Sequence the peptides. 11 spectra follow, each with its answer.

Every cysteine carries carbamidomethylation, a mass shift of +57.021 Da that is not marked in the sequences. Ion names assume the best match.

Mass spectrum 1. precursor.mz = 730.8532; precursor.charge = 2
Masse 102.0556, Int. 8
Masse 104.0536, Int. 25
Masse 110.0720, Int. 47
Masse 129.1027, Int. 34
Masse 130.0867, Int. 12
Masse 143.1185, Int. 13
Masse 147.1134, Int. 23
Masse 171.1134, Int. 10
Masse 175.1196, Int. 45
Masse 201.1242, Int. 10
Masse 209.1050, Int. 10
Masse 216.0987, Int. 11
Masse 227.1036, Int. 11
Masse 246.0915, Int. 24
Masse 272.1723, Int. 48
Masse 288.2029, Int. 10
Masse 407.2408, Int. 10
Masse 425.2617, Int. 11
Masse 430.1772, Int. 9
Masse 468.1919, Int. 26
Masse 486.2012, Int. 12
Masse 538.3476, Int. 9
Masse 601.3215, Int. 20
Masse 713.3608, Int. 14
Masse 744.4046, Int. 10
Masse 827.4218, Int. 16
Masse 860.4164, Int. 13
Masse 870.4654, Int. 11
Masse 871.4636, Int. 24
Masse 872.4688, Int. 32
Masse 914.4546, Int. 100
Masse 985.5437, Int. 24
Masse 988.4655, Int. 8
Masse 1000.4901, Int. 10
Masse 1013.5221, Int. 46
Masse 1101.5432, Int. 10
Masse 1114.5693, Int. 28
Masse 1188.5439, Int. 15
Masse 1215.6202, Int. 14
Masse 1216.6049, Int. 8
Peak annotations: {"175.1196": "y1", "288.2029": "y2", "425.2617": "y3", "538.3476": "y4", "827.4218": "y6", "914.4546": "y7", "1013.5221": "y8", "1114.5693": "y9", "1215.6202": "y10", "246.0915": "b2", "430.1772": "b4-H2O", "201.1242": "int. TV", "216.0987": "int. NT", "102.0556": "immonium E", "104.0536": "immonium M", "110.0720": "immonium H"}
What it could be:
1. MNTTVSCELHLR 0.99
Formula: C59H101N19O20S2; Precursor error: +0.5 ppm; Order not shown by the fragments: M1-N2, C7-E8

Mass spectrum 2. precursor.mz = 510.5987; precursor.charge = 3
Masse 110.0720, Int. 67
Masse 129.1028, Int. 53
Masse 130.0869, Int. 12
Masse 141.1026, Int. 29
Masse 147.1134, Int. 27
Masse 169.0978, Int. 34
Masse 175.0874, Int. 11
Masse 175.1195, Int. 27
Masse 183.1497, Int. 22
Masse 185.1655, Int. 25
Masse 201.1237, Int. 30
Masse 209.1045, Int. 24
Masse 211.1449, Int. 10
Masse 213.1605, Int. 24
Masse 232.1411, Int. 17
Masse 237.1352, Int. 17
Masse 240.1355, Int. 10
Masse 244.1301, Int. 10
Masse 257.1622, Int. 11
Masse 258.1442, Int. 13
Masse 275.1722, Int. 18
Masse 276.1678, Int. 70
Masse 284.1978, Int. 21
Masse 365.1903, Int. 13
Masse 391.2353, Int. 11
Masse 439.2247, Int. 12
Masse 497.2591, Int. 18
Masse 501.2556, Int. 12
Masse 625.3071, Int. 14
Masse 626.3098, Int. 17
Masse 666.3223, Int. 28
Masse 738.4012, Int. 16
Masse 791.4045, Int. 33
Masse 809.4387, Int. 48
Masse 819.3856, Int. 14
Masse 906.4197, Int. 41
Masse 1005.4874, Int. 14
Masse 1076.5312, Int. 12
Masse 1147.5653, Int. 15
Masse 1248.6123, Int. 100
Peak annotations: {"175.1195": "y1", "276.1678": "y2", "625.3071": "y5", "819.3856": "y7", "906.4197": "y8", "1005.4874": "y9", "1076.5312": "y10", "1147.5653": "y11", "1248.6123": "y12", "169.0978": "b2", "141.1026": "a2", "183.1497": "int. PL-CO", "211.1449": "int. PL", "240.1355": "int. AVS-H2O", "244.1301": "int. TAA", "258.1442": "int. AVS", "110.0720": "immonium H"}
What it could be:
1. APLTAAVSGHPHDTR 0.99
Formula: C65H104N22O21; Precursor error: -0.2 ppm; Order not shown by the fragments: A1-P2, G9-H10, P11-D13

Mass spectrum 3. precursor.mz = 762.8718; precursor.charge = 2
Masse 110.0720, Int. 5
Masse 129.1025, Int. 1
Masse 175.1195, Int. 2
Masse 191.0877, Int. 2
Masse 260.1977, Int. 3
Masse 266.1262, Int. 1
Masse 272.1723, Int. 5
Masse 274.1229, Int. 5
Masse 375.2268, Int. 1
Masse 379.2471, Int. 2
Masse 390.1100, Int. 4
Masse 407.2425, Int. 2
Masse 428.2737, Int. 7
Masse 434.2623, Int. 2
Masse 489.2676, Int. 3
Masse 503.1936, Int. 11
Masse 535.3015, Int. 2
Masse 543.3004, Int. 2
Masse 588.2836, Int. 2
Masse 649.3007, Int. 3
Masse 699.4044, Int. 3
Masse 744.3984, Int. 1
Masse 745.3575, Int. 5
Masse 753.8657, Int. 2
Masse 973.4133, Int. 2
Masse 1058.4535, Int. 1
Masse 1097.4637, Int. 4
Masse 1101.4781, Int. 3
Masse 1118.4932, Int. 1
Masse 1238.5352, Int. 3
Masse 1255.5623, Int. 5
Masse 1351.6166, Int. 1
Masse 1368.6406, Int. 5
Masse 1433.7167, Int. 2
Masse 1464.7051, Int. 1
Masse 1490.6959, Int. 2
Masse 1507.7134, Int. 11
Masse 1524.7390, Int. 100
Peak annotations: {"175.1195": "y1", "272.1723": "y2", "428.2737": "y3", "543.3004": "y4", "1118.4932": "y9", "1255.5623": "y10", "1368.6406": "y11", "407.2425": "b4", "535.3015": "b5", "1097.4637": "b10", "973.4133": "y8-NH3", "1101.4781": "y9-NH3", "1238.5352": "y10-NH3", "1351.6166": "y11-NH3", "129.1025": "a2", "379.2471": "a4", "753.8657": "p-H2O^2+", "1524.7390": "p", "110.0720": "immonium H"}
What it could be:
1. GVLHQCASEDRPR 0.99
Formula: C61H101N23O21S; Precursor error: +1.8 ppm; Order not shown by the fragments: G1-V2, C6-E9

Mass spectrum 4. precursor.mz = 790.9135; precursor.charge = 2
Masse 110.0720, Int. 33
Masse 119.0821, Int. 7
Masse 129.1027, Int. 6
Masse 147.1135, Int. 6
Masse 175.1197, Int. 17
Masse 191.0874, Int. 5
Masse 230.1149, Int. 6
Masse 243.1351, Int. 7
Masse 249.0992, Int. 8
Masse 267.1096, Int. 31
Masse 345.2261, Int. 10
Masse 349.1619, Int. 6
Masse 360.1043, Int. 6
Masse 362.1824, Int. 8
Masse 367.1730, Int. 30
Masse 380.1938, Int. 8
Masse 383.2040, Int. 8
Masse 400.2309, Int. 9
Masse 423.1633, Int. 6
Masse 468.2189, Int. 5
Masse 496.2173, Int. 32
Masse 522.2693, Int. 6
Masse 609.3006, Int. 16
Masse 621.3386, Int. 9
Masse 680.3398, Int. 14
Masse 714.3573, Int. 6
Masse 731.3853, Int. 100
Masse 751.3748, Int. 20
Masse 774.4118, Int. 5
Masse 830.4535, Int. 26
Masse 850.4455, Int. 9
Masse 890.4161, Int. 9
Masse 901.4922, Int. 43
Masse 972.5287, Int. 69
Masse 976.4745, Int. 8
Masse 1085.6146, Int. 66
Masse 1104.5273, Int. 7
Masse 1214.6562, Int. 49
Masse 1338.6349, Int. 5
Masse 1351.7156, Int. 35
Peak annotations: {"175.1197": "y1", "400.2309": "y3", "731.3853": "y6", "830.4535": "y7", "901.4922": "y8", "972.5287": "y9", "1085.6146": "y10", "1214.6562": "y11", "1351.7156": "y12", "230.1149": "b2", "367.1730": "b3", "496.2173": "b4", "609.3006": "b5", "680.3398": "b6", "751.3748": "b7", "850.4455": "b8", "383.2040": "y3-NH3", "714.3573": "y6-NH3", "349.1619": "b3-H2O", "468.2189": "a4", "243.1351": "int. EL", "249.0992": "int. HE-H2O", "267.1096": "int. HE", "362.1824": "int. HEL-H2O", "380.1938": "int. HEL", "110.0720": "immonium H"}
What it could be:
1. TQHELAAVPSFPQR 0.99
Formula: C70H109N21O21; Precursor error: +1.1 ppm; Order not shown by the fragments: T1-Q2, P9-F11, P12-Q13

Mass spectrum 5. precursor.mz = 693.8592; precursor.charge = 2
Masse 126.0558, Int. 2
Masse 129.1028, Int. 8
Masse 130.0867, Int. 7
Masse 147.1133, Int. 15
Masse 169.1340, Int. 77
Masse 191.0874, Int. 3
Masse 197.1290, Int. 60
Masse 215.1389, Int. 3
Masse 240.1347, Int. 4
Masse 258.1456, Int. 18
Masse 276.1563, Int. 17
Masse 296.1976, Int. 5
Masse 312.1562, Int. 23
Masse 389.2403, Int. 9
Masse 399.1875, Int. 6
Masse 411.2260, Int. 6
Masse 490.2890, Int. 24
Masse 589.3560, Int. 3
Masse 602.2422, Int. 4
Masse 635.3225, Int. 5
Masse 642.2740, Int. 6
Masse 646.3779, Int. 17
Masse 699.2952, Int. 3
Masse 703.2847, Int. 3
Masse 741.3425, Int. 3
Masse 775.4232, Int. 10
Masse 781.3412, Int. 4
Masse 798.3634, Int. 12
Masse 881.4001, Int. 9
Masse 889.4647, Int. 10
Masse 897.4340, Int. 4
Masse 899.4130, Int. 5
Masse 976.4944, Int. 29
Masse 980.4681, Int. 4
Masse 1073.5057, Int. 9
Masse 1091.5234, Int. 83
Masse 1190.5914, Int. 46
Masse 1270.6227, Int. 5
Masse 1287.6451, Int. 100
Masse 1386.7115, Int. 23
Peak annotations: {"147.1133": "y1", "276.1563": "y2", "389.2403": "y3", "490.2890": "y4", "589.3560": "y5", "646.3779": "y6", "775.4232": "y7", "889.4647": "y8", "976.4944": "y9", "1091.5234": "y10", "1190.5914": "y11", "1287.6451": "y12", "197.1290": "b2", "296.1976": "b3", "411.2260": "b4", "741.3425": "b7", "798.3634": "b8", "897.4340": "b9", "129.1028": "y1-H2O", "130.0867": "y1-NH3", "258.1456": "y2-H2O", "1073.5057": "y10-H2O", "1270.6227": "y12-NH3", "635.3225": "y12-H2O^2+", "781.3412": "b8-NH3", "980.4681": "b10-H2O", "169.1340": "a2", "1386.7115": "p", "215.1389": "int. TI", "312.1562": "int. PVD", "399.1875": "int. PVDS", "642.2740": "int. PVDSNE"}
What it could be:
1. VPVDSNEGVTIEK 0.99
Formula: C59H99N15O23; Precursor error: +0.0 ppm; Order not shown by the fragments: none

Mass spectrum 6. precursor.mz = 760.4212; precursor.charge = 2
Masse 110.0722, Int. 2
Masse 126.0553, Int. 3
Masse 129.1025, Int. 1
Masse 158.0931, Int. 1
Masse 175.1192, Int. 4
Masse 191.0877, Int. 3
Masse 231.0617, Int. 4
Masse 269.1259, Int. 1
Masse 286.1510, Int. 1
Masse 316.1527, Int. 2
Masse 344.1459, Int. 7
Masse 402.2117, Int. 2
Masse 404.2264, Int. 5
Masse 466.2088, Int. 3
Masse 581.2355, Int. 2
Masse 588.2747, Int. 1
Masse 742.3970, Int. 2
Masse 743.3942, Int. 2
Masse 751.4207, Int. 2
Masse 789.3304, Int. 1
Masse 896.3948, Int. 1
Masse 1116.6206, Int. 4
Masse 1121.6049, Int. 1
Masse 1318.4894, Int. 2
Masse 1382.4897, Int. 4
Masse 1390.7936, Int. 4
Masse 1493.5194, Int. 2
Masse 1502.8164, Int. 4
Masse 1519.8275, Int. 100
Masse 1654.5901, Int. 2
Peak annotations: {"175.1192": "y1", "404.2264": "y4", "1121.6049": "y11", "1390.7936": "y13", "286.1510": "b2", "1116.6206": "b10", "158.0931": "y1-NH3", "269.1259": "b2-NH3", "751.4207": "p-H2O^2+", "1519.8275": "p", "110.0722": "immonium H"}
What it could be:
1. ERIPAVVHVDGTAR 0.90
Formula: C65H110N22O20; Precursor error: +0.8 ppm; Order not shown by the fragments: P4-D10, G11-A13

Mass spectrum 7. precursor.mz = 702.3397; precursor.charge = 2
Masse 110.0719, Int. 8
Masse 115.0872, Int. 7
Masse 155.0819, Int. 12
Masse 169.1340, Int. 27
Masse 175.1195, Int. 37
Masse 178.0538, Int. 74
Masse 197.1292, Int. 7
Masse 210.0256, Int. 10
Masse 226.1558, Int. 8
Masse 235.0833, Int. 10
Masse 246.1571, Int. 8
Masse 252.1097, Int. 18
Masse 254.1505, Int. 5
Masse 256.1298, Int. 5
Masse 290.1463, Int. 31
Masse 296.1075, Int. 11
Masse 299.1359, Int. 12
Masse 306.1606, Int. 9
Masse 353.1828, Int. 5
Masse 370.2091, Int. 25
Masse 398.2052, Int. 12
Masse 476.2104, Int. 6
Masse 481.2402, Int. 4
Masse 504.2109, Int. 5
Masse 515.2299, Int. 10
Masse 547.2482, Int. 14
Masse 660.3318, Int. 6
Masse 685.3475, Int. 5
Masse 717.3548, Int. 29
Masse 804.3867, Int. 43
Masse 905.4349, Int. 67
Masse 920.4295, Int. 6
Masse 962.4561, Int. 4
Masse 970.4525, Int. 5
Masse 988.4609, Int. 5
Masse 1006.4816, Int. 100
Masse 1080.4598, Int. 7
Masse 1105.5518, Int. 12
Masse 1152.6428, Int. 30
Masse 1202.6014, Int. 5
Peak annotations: {"175.1195": "y1", "290.1463": "y2", "476.2104": "y4", "547.2482": "y5", "660.3318": "y6", "717.3548": "y7", "804.3867": "y8", "905.4349": "y9", "1006.4816": "y10", "1105.5518": "y11", "1202.6014": "y12", "299.1359": "b4", "398.2052": "b5", "481.2402": "b6-H2O", "370.2091": "a5", "155.0819": "int. GP", "169.1340": "int. PV-CO", "197.1292": "int. PV", "254.1505": "int. GPV"}
What it could be:
1. SGGPVTTSGLAADDR 0.99
Formula: C56H94N18O24; Precursor error: -2.8 ppm; Order not shown by the fragments: S1-G3, A12-D13

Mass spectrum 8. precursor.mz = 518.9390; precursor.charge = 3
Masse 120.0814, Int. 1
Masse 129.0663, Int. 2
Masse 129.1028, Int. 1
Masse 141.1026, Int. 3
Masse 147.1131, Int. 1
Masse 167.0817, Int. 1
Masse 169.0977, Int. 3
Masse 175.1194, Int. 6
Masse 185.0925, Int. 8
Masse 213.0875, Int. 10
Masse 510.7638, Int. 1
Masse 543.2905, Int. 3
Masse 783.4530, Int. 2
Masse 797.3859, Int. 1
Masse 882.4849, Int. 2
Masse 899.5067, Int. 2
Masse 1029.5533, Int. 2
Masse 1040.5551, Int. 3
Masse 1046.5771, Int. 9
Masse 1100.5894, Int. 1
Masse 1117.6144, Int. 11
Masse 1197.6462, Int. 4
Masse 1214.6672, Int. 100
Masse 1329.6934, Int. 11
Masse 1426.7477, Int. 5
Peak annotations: {"175.1194": "y1", "543.2905": "y5", "899.5067": "y8", "1046.5771": "y9", "1117.6144": "y10", "1214.6672": "y11", "1329.6934": "y12", "1426.7477": "y13", "129.0663": "b2", "882.4849": "y8-NH3", "1029.5533": "y9-NH3", "1100.5894": "y10-NH3", "1197.6462": "y11-NH3", "141.1026": "int. AP-CO", "169.0977": "int. AP", "185.0925": "int. PD-CO", "213.0875": "int. PD", "120.0814": "immonium F"}
What it could be:
1. GAPDPAFSLRPAAER 0.99
Formula: C68H107N21O21; Precursor error: +0.1 ppm; Order not shown by the fragments: G1-A2, S8-R10, P11-E14

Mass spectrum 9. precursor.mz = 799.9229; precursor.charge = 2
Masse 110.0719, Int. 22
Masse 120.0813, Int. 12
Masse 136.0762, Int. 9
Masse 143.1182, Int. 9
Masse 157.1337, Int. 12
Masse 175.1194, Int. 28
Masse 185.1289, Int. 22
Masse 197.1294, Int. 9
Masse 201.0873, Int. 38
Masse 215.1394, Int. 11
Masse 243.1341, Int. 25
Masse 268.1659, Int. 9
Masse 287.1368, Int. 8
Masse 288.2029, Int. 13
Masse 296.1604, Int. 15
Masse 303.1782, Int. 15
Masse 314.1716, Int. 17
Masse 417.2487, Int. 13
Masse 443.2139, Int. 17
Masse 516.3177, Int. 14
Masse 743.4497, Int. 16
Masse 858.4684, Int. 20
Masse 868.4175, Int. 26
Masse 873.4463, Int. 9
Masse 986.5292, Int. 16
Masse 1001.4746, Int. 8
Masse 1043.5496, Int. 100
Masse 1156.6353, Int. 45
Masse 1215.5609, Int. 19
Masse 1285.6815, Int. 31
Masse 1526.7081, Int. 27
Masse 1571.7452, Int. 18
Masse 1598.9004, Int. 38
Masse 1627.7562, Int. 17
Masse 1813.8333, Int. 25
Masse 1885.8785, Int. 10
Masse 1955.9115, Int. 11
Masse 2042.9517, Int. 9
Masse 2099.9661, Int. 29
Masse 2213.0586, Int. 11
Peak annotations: {"175.1194": "y1", "288.2029": "y2", "417.2487": "y3", "516.3177": "y4", "743.4497": "y6", "858.4684": "y7", "986.5292": "y8", "1043.5496": "y9", "1156.6353": "y10", "1285.6815": "y11", "201.0873": "b2", "314.1716": "b3", "443.2139": "b4", "296.1604": "b3-H2O", "157.1337": "int. AI-CO", "185.1289": "int. AI", "215.1394": "int. IE-CO", "243.1341": "int. IE"}
What it could be:
1. EAIELGQDQVVELR 0.99
Formula: C68H115N19O25; Precursor error: +0.1 ppm; Order not shown by the fragments: E1-A2, Q9-V10

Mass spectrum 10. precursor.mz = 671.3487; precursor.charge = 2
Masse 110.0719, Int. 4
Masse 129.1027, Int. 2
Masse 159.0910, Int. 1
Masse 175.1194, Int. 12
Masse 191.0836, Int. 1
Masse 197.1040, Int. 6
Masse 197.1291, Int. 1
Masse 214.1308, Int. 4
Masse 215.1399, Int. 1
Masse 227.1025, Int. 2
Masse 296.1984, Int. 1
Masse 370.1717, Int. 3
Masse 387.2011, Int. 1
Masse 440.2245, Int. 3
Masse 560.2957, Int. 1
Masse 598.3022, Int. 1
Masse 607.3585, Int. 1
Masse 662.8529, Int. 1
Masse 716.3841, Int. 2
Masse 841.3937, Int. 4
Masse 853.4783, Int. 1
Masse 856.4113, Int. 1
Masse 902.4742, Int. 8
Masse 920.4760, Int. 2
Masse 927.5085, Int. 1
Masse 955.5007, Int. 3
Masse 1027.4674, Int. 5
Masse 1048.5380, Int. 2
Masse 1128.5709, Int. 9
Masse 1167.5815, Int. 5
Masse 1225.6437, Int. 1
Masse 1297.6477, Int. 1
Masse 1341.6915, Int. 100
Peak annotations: {"175.1194": "y1", "387.2011": "y3", "902.4742": "y8", "1128.5709": "y10", "214.1308": "b2", "440.2245": "b4", "955.5007": "b9", "1167.5815": "b11", "370.1717": "y3-NH3", "197.1040": "b2-NH3", "927.5085": "a9", "1341.6915": "p"}
What it could be:
1. GRPEPAFTVPDR 0.90
Formula: C59H92N18O18; Precursor error: -0.6 ppm; Order not shown by the fragments: G1-R2, P3-E4, P5-V9, P10-D11

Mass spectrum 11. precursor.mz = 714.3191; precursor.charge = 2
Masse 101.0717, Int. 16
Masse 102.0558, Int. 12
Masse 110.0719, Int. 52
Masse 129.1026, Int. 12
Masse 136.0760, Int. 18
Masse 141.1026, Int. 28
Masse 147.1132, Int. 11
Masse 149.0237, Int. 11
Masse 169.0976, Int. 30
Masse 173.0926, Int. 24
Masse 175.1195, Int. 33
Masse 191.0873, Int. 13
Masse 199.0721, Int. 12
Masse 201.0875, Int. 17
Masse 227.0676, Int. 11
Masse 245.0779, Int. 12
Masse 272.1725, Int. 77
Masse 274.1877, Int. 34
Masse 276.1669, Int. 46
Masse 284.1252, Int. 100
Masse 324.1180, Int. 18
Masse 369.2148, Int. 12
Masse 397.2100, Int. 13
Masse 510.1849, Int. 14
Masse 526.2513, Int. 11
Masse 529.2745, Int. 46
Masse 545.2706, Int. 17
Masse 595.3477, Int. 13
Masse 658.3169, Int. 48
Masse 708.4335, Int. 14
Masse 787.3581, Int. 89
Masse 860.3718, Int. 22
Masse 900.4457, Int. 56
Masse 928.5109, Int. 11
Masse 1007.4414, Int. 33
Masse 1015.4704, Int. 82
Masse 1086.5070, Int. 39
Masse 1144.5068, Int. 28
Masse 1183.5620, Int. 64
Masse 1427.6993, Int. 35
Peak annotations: {"175.1195": "y1", "272.1725": "y2", "529.2745": "y5", "658.3169": "y6", "787.3581": "y7", "900.4457": "y8", "1015.4704": "y9", "1086.5070": "y10", "1183.5620": "y11", "245.0779": "b2", "227.0676": "b2-H2O", "324.1180": "b3-H2O", "510.1849": "b5-H2O", "102.0558": "a1", "141.1026": "int. PA-CO", "169.0976": "int. PA", "173.0926": "int. AE-CO", "201.0875": "int. AE", "284.1252": "int. DPA", "397.2100": "int. PADL", "526.2513": "int. PADLE"}
What it could be:
1. EDPADLEEGAEPR 0.99
Formula: C58H90N16O26; Precursor error: +1.7 ppm; Order not shown by the fragments: E1-D2, G9-E11

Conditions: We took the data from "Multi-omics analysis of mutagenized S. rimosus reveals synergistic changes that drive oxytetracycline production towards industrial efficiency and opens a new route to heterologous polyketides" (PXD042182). Sampled organism(s): Streptomyces rimosus subsp. rimosus. Enzymatic digestion was performed using trypsin. The experiment used Q Exactive HF as its mass spectrometer. Peaks come from MaxQuant's processed lists, in which most multiply charged fragments are given as 1+.